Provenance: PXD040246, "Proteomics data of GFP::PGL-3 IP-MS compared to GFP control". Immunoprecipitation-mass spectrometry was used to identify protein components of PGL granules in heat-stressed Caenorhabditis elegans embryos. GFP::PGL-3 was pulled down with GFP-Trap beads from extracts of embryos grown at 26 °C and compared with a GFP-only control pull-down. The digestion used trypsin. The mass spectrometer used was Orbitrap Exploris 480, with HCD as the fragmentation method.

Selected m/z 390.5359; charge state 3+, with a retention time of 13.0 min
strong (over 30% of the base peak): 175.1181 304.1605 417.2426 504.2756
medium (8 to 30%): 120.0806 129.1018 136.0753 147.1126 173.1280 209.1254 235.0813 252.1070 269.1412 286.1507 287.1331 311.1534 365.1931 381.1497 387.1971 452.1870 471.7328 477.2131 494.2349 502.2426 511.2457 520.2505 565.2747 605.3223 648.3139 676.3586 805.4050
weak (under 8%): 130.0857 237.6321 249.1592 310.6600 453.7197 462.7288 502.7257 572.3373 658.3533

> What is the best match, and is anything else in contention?
1. LNHEATSLER	high

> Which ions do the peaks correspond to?
504.2756	y4+
304.1605	y2+
175.1181	y1+
417.2426	y3+
252.1070	internal NH
565.2747	b5+
365.1931	b3+
494.2349	b4+
269.1412	y7+++
605.3223	y5+
805.4050	y7+
471.7328	y8++
287.1331	y2-NH3+
452.1870	internal NHEA
286.1507	y2-H2O+
381.1497	internal NHE
676.3586	y6+
209.1254	y3++
462.7288	y8-H2O++
658.3533	y6-H2O+